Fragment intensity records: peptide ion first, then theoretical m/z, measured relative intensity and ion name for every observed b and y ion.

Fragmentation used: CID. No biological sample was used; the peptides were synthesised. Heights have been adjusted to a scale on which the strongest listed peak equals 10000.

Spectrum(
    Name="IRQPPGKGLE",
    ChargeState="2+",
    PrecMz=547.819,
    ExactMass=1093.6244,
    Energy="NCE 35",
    peak_mz=[252.1448, 261.1445, 270.1924, 318.1660, 389.2401, 398.2510, 413.2269, 417.7509, 446.2609, 474.2929, 491.2774, 495.3038, 503.2824, 592.3566, 600.3351, 649.3780, 697.3879, 777.4730, 825.4465, 834.4944, 947.5785],
    rel_int=[200, 600, 2800, 700, 3899, 5498, 100, 2500, 2600, 10000, 1000, 3000, 1700, 500, 1100, 3601, 4500, 6201, 700, 800, 300],
    annotation=["y(5)(2+)", "y(2)", "b(2)", "y(3)", "b(7)(2+)", "b(3)", "y(8)(2+)", "b(8)(2+)", "y(4)", "b(9)(2+)", "y(9)(2+)", "b(4)", "y(5)", "b(5)", "y(6)", "b(6)", "y(7)", "b(7)", "y(8)", "b(8)", "b(9)"]
)

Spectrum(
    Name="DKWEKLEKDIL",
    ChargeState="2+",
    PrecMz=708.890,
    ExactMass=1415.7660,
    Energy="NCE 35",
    peak_mz=[244.1292, 245.1860, 430.2085, 488.3079, 529.2875, 559.2511, 586.8010, 587.3293, 617.3505, 643.3430, 651.3768, 687.3461, 730.4345, 800.4301, 858.5295, 929.4727, 987.5721, 1057.5676, 1172.5946, 1173.6514],
    rel_int=[200, 100, 400, 500, 600, 500, 900, 1100, 400, 10000, 2500, 400, 300, 400, 800, 900, 600, 500, 400, 1100],
    annotation=["b(2)", "y(2)", "b(3)", "y(4)", "b(8)(2+)", "b(4)", "b(9)(2+)", "y(9)(2+)", "y(5)", "b(10)(2+)", "y(10)(2+)", "b(5)", "y(6)", "b(6)", "y(7)", "b(7)", "y(8)", "b(8)", "b(9)", "y(9)"]
)

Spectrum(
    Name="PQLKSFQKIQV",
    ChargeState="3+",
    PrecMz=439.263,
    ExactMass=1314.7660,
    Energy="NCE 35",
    peak_mz=[226.1186, 246.1448, 277.6685, 339.2027, 351.2027, 359.2289, 381.7291, 415.2320, 425.2451, 467.2976, 479.2794, 487.3239, 489.2926, 535.8215, 545.8346, 554.3297, 599.8508, 609.8639, 615.3824, 762.4509, 849.4828],
    rel_int=[2895, 790, 527, 2106, 2106, 790, 790, 1579, 2370, 1579, 1843, 2370, 1579, 3949, 10000, 790, 7635, 8952, 2106, 790, 1316],
    annotation=["b(2)", "y(2)", "b(5)(2+)", "b(3)", "b(6)(2+)", "y(3)", "y(6)(2+)", "b(7)(2+)", "y(7)(2+)", "b(4)", "b(8)(2+)", "y(4)", "y(8)(2+)", "b(9)(2+)", "y(9)(2+)", "b(5)", "b(10)(2+)", "y(10)(2+)", "y(5)", "y(6)", "y(7)"]
)

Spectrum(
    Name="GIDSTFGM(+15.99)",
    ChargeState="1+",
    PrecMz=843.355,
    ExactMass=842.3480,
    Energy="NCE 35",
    peak_mz=[286.1397, 370.1431, 373.1718, 471.1908, 474.2195, 558.2228, 621.2878, 673.2498, 678.3093, 786.3339],
    rel_int=[1000, 8999, 444, 4778, 4778, 4333, 10000, 7334, 5332, 222],
    annotation=["b(3)", "y(3)", "b(4)", "y(4)", "b(5)", "y(5)", "b(6)", "y(6)", "b(7)", "y(7)"]
)

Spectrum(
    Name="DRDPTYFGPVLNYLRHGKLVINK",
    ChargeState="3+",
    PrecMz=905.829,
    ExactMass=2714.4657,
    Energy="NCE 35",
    peak_mz=[261.1557, 272.1353, 357.7473, 374.2398, 387.1623, 454.7874, 473.3082, 585.2627, 586.3923, 589.3800, 631.3142, 688.3357, 714.4872, 727.9332, 748.3260, 769.8674, 771.5087, 784.4752, 826.4094, 882.5358, 895.3945, 911.0465, 952.4159, 972.9894, 984.5807, 1001.5001, 1049.4686, 1064.6687, 1066.1124, 1116.6362, 1122.0896, 1148.5371, 1165.1626, 1171.6239, 1177.7528, 1222.6760, 1228.1659, 1261.6212, 1285.1874, 1375.6641, 1454.8590],
    rel_int=[526, 526, 526, 1578, 4211, 263, 1053, 263, 1053, 263, 526, 263, 789, 263, 3420, 1053, 2106, 526, 526, 526, 2368, 526, 2368, 2368, 1316, 1842, 526, 1053, 5264, 526, 1316, 2368, 9209, 10000, 789, 526, 7632, 526, 1578, 263, 263],
    annotation=["y(2)", "b(2)", "y(6)(2+)", "y(3)", "b(3)", "y(8)(2+)", "y(4)", "b(5)", "y(5)", "y(10)(2+)", "b(11)(2+)", "b(12)(2+)", "y(6)", "y(12)(2+)", "b(6)", "b(13)(2+)", "y(7)", "y(13)(2+)", "b(14)(2+)", "y(15)(2+)", "b(7)", "y(16)(2+)", "b(8)", "b(16)(2+)", "y(17)(2+)", "b(17)(2+)", "b(9)", "y(9)", "y(18)(2+)", "y(19)(2+)", "b(19)(2+)", "b(10)", "y(20)(2+)", "b(20)(2+)", "y(10)", "y(21)(2+)", "b(21)(2+)", "b(11)", "b(22)(2+)", "b(12)", "y(12)"]
)

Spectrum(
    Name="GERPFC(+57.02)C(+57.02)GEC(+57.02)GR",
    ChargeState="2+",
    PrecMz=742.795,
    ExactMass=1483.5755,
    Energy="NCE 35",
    peak_mz=[232.1404, 343.1725, 392.1711, 440.2252, 454.1811, 482.6918, 521.2137, 547.2131, 571.7125, 578.2351, 587.2936, 627.2285, 649.7630, 655.7392, 714.2843, 738.2657, 747.3243, 898.2964, 907.3549, 964.3764, 1045.3649, 1093.4189, 1142.4176, 1253.4496, 1310.4711],
    rel_int=[100, 3201, 3401, 100, 200, 200, 300, 300, 2400, 1300, 700, 400, 8799, 200, 1700, 300, 200, 2200, 900, 600, 700, 4800, 10000, 600, 1000],
    annotation=["y(2)", "b(3)", "y(3)", "b(4)", "b(7)(2+)", "b(8)(2+)", "y(4)", "b(9)(2+)", "y(9)(2+)", "y(5)", "b(5)", "b(10)(2+)", "y(10)(2+)", "b(11)(2+)", "y(11)(2+)", "y(6)", "b(6)", "y(7)", "b(7)", "b(8)", "y(8)", "b(9)", "y(9)", "b(10)", "b(11)"]
)

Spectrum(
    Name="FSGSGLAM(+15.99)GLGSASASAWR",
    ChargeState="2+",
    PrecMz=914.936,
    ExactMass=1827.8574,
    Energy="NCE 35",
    peak_mz=[361.1983, 379.1612, 432.2354, 503.2592, 519.2674, 531.7700, 549.2667, 590.3045, 605.2877, 620.3038, 640.8062, 677.3365, 697.3483, 725.8590, 748.3737, 767.3392, 769.3750, 797.8857, 824.3607, 835.4057, 841.4017, 892.4272, 937.4448, 994.4662, 1005.5112, 1062.5327, 1081.4983, 1152.5354, 1209.5681, 1239.5674, 1280.6052, 1310.6045, 1393.6892, 1397.6366, 1450.7107, 1468.6737, 1654.7529],
    rel_int=[1200, 100, 900, 200, 2400, 300, 600, 1600, 300, 800, 300, 3601, 100, 400, 2200, 800, 800, 2800, 400, 2700, 900, 10000, 1300, 700, 1300, 6299, 400, 900, 4600, 600, 4900, 900, 400, 600, 1000, 500, 700],
    annotation=["y(2)", "b(4)", "y(3)", "y(10)(2+)", "y(4)", "y(11)(2+)", "b(6)", "y(5)", "y(12)(2+)", "b(7)", "y(13)(2+)", "y(6)", "y(14)(2+)", "y(15)(2+)", "y(7)", "b(8)", "y(16)(2+)", "y(17)(2+)", "b(9)", "y(8)", "y(18)(2+)", "y(9)", "b(10)", "b(11)", "y(10)", "y(11)", "b(12)", "b(13)", "y(12)", "b(14)", "y(13)", "b(15)", "y(14)", "b(16)", "y(15)", "b(17)", "b(18)"]
)

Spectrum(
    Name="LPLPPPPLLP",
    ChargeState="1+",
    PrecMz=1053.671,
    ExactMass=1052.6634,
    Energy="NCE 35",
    peak_mz=[324.2282, 421.2809, 439.2915, 518.3337, 536.3442, 615.3865, 633.3970, 730.4498, 825.5233, 843.5339, 938.6074, 940.5866],
    rel_int=[444, 1555, 1333, 1333, 2000, 2888, 1777, 10000, 444, 667, 2222, 444],
    annotation=["b(3)", "b(4)", "y(4)", "b(5)", "y(5)", "b(6)", "y(6)", "y(7)", "b(8)", "y(8)", "b(9)", "y(9)"]
)

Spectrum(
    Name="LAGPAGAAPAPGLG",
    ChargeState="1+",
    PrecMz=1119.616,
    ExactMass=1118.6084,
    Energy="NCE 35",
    peak_mz=[343.1976, 410.2398, 467.2613, 511.2875, 538.2984, 582.3246, 609.3355, 653.3617, 706.3882, 710.3832, 777.4254, 781.4203, 874.4781, 878.4730, 931.4996, 935.4945, 1006.5316, 1044.5836],
    rel_int=[1400, 100, 100, 4299, 500, 2800, 3999, 200, 900, 800, 10000, 200, 300, 1600, 1000, 6499, 200, 7402],
    annotation=["y(4)", "b(5)", "b(6)", "y(6)", "b(7)", "y(7)", "b(8)", "y(8)", "b(9)", "y(9)", "b(10)", "y(10)", "b(11)", "y(11)", "b(12)", "y(12)", "y(13)", "b(13)"]
)

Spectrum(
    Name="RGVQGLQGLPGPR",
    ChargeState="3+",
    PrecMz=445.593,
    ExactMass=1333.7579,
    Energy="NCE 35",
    peak_mz=[175.1190, 214.1299, 270.1686, 272.1717, 298.6794, 306.1848, 313.1983, 329.1932, 362.7086, 370.2141, 398.7249, 419.2507, 426.2459, 455.2669, 498.2783, 503.7932, 511.7907, 532.3040, 539.3300, 561.3250, 580.8304, 589.8356, 596.3515, 611.3624, 724.4100, 739.4210, 796.4424, 909.5265],
    rel_int=[400, 1300, 100, 200, 500, 500, 200, 500, 400, 900, 1200, 200, 10000, 5098, 300, 500, 100, 100, 300, 200, 300, 200, 800, 700, 200, 200, 700, 300],
    annotation=["y(1)", "b(2)", "y(5)(2+)", "y(2)", "y(6)(2+)", "b(6)(2+)", "b(3)", "y(3)", "y(7)(2+)", "b(7)(2+)", "b(8)(2+)", "y(8)(2+)", "y(4)", "b(9)(2+)", "b(5)", "b(10)(2+)", "y(10)(2+)", "b(11)(2+)", "y(5)", "y(11)(2+)", "b(12)(2+)", "y(12)(2+)", "y(6)", "b(6)", "y(7)", "b(7)", "b(8)", "b(9)"]
)

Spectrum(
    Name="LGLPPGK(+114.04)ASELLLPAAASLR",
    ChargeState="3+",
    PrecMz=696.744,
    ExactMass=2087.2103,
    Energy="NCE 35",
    peak_mz=[284.1969, 343.2032, 375.2350, 381.2496, 399.7452, 446.2722, 468.2691, 478.3024, 512.8293, 517.3093, 532.7904, 535.3239, 588.3464, 589.3324, 620.8666, 645.8745, 685.3992, 702.4165, 750.9429, 777.4617, 786.4614, 798.4832, 821.9800, 848.4988, 854.4912, 857.4985, 903.0176, 911.5673, 935.5309, 957.5566, 988.0704, 1024.6514, 1177.6576, 1290.7416, 1403.8257],
    rel_int=[600, 1600, 300, 200, 400, 500, 100, 100, 100, 500, 200, 100, 500, 1500, 100, 2600, 10000, 100, 200, 400, 400, 1700, 300, 200, 300, 400, 1100, 600, 200, 200, 100, 200, 100, 200, 500],
    annotation=["b(3)", "y(7)(2+)", "y(3)", "b(4)", "y(8)(2+)", "y(4)", "b(9)(2+)", "b(5)", "y(10)(2+)", "y(5)", "b(10)(2+)", "b(6)", "y(6)", "b(11)(2+)", "y(12)(2+)", "b(12)(2+)", "y(7)", "b(13)(2+)", "b(14)(2+)", "b(7)", "b(15)(2+)", "y(8)", "b(16)(2+)", "b(8)", "y(16)(2+)", "b(17)(2+)", "y(17)(2+)", "y(9)", "b(9)", "b(19)(2+)", "y(19)(2+)", "y(10)", "b(11)", "b(12)", "b(13)"]
)